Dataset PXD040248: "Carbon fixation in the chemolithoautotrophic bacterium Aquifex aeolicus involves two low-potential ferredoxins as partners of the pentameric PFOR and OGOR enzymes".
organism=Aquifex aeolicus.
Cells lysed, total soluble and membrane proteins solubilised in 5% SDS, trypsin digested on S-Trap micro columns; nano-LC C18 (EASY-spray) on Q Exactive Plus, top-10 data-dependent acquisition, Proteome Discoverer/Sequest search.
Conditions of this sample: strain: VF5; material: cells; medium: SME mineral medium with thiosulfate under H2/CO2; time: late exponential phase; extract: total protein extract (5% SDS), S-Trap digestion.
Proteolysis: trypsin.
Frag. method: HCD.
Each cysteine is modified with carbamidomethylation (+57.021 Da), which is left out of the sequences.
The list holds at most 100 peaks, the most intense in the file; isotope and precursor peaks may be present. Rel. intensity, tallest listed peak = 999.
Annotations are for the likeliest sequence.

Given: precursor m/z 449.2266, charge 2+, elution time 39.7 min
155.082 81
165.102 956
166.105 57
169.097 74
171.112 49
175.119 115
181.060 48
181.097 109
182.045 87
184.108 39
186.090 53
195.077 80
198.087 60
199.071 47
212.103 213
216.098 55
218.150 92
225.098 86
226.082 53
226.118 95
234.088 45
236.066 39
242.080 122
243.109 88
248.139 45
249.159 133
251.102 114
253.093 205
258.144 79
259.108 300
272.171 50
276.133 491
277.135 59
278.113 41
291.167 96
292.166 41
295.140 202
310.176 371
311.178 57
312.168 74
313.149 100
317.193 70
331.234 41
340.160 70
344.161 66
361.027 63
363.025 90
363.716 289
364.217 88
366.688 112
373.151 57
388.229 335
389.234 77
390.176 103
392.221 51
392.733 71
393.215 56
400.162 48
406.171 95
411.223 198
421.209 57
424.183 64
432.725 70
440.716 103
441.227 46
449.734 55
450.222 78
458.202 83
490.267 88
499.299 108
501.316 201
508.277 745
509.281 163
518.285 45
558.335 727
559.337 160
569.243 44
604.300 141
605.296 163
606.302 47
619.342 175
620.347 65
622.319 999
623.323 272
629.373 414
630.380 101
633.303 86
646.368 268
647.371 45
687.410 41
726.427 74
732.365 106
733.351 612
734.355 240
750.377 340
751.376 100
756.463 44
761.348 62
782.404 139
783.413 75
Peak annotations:
y2 +YK 310.176
y3 +T 411.223
y4 +P 508.277
y5 +N 622.319
y6 +Q 750.377
b2 +FQ 276.133
b3 +N 390.176
y2-H2O 292.166
y3-H2O 393.215
y4-H2O 490.267
y5-NH3 605.296
y6-H2O 732.365
y6-NH3 733.351
y6-H2O(2+) 366.688
b2-NH3 259.108
b3-NH3 373.151
a2 248.139
p-NH3(2+) 440.716
internal NPT-H2O 295.140
internal NPT 313.149
internal QNP 340.160
b2 M+1 277.135
y2 M+1 311.178
y4 M+1 509.281
y5-NH3 M+1 606.302
y5 M+1 623.323
y6-NH3 M+1 734.355
y6 M+1 751.376
Match: FQNPTYK, probability 0.99
Modified residues: none
Chemical formula: C42H60N10O12
Precursor mass error: -0.6 ppm
Intensity explained: 43%
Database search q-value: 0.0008
Precursor neutral mass: 896.439 Da